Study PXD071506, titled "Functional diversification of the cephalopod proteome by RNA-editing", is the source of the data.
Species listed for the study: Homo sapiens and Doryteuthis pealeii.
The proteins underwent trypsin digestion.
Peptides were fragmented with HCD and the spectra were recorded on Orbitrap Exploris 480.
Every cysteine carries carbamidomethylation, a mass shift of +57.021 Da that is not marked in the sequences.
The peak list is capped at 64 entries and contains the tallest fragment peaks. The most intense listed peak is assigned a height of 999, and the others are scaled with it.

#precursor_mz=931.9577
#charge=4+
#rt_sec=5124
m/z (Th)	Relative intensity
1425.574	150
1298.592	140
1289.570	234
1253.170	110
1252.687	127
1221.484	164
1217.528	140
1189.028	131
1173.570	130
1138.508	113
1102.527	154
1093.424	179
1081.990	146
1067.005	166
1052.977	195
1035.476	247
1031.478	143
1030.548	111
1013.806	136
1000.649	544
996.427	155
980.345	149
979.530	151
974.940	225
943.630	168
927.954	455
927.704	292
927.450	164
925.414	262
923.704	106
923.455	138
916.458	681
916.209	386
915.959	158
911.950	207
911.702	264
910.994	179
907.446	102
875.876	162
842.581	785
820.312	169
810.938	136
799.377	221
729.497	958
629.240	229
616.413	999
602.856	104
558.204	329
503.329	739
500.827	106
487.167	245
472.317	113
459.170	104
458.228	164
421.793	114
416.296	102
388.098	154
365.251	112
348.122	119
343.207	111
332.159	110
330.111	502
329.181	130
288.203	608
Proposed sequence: KEAESCDCLQGFQLTHSLGGGTGSGM[Oxidation]GTLLISKIR
Probability correct: 0.80
Lower-ranked matches: KEAESCDCLQGFQLTHSLGGGTGSGM[Oxidation]GTLLLSKIR, probability 0.20
Fragment annotation, taking the likeliest candidate: y2 = 288.203; b3 = 329.181; y6^2+ = 365.251; y3 = 416.296; y7^2+ = 421.793; b4 = 458.228; y8^2+ = 472.317; y9^2+ = 500.827; y4 = 503.329; y11^2+ = 602.856; y5 = 616.413; y6 = 729.497; y17^2+ = 810.938; b7 = 820.312; y7 = 842.581; b15-NH3^2+ = 875.876; y19^2+ = 910.994; prec-CH4SO^4+ = 915.959; prec-CH4SO^4+ isotope = 916.209; prec-CH4SO^4+ 2nd isotope = 916.458; prec-H2O^4+ = 927.450; prec-NH3^4+ = 927.704; prec-NH3^4+ isotope = 927.954; y8 = 943.630; y20^2+ = 979.530; b8 = 980.345; b17^2+ = 996.427; y9 = 1000.649; b18^2+ = 1052.977; b9 = 1093.424; b21^2+ = 1138.508; b22^2+ = 1189.028; b23^2+ = 1217.528; b10 = 1221.484; b25^2+ = 1289.570; b12 = 1425.574